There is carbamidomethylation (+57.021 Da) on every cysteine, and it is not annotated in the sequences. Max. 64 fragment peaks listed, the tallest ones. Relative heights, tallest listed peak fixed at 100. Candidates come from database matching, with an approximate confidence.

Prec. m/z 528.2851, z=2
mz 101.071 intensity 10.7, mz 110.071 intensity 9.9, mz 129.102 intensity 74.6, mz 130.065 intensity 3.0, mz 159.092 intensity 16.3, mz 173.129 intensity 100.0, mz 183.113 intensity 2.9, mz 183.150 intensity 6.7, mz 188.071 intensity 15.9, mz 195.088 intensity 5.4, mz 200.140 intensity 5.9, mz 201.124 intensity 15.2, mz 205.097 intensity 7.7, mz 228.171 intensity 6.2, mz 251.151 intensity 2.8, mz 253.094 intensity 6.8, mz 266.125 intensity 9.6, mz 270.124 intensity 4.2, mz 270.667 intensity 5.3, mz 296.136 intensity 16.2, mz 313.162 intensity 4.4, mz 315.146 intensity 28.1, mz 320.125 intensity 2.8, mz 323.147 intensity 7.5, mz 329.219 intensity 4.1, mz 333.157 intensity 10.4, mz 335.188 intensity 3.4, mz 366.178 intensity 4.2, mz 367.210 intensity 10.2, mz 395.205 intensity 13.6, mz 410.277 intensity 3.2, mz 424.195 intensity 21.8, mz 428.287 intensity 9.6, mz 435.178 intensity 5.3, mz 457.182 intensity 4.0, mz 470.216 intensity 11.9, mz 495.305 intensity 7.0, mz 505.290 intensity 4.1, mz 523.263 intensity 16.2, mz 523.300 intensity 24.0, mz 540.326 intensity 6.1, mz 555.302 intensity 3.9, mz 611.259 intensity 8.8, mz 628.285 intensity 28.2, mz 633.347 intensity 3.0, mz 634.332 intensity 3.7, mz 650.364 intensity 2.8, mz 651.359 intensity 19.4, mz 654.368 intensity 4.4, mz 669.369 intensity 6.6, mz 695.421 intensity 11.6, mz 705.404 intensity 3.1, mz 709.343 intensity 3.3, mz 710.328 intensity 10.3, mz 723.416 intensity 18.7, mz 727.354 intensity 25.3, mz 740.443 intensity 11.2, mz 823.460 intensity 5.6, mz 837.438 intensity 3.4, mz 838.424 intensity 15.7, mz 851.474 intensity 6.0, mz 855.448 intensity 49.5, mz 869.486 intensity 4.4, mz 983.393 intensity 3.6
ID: TVKVTGHQW, 0.99
PTMs: none | Formula: C48H74N14O13 | Theoretical neutral mass: 1054.5560 Da | Intensity explained: 63% | Protein match: Cytochrome c oxidase subunit 2 (ctc-2, P24894) | Protein positions: 99-107 | Species: Caenorhabditis elegans | Residues the ladder does not order: T1-V2, T5-G6
Peak annotations: 173.129 a2 | 855.448 y7 | 628.285 y5 | 315.146 y2-H2O | 727.354 y6 | 424.195 internal-TGHQ | 723.416 b7 | 159.092 immonium W | 296.136 internal-TGH | 838.424 y7-NH3 | 201.124 b2 | 395.205 internal-VTGH | 470.216 y3 | 695.421 a7 | 101.071 immonium Q | 333.157 y2 | 710.328 y6-NH3 | 110.071 immonium H | 428.287 b4 | 266.125 internal-HQ | 611.259 y5-NH3 | 205.097 y1 | 323.147 internal-GHQ | 228.171 internal-VK | 851.474 b8 | 195.088 internal-GH | 329.219 b3 | 837.438 y7-H2O | 709.343 y6-H2O | 410.277 b4-H2O | 705.404 b7-H2O | 183.113 b2-H2O

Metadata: Taxon: Caenorhabditis elegans. Digestion enzyme: chymotrypsin.